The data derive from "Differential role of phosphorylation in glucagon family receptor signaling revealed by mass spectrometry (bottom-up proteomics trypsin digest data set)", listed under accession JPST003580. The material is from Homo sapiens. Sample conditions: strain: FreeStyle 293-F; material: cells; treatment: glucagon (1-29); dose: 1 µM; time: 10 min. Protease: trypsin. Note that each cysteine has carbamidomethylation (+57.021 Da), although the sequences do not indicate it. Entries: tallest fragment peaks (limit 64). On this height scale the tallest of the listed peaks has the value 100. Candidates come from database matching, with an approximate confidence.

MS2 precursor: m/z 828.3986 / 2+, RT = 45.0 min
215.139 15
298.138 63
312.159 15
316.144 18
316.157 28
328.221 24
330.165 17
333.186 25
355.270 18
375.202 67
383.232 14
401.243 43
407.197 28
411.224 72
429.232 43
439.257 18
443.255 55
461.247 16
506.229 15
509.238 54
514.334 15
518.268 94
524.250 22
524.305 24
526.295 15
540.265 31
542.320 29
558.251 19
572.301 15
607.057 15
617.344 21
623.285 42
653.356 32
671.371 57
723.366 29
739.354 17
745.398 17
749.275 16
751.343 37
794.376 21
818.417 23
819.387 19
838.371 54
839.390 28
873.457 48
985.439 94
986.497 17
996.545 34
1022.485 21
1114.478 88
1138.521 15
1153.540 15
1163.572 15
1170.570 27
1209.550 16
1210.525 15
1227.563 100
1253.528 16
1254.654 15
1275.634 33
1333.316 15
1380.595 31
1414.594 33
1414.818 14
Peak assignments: y10 at 1227.563; y8 at 985.439; y9 at 1114.478; b4-H2O at 411.224; b3-H2O at 298.138; b6 at 671.371; y4 at 509.238; y7 at 838.371; b4 at 429.232; y5 at 623.285; y6 at 751.343; b6-H2O at 653.356; b5 at 542.320; int(TIL) at 328.221; b5-H2O at 524.305; b7 at 818.417; precursor-H2O^2 at 819.387; b3 at 316.144; int(DTI) at 330.165; y10-H2O at 1209.550; y10-CH4SO at 1163.572; int(TI) at 215.139; y10-NH3 at 1210.525
Match: VDTILEFSQNM[+15.9949]NTK [high]
Formula: C70H114N18O26S
Calculated monoisotopic mass: 1654.7872 Da
Error: -2.8 ppm
Matched intensity: 48%
Bonds covered: 8 of 13
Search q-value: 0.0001
From protein: Exportin-1 (XPO1, O14980)
Location: 63-76
Species: Homo sapiens
Neutral mass: 1654.783 Da
Order not shown by the fragments: V1-T3, M11-K14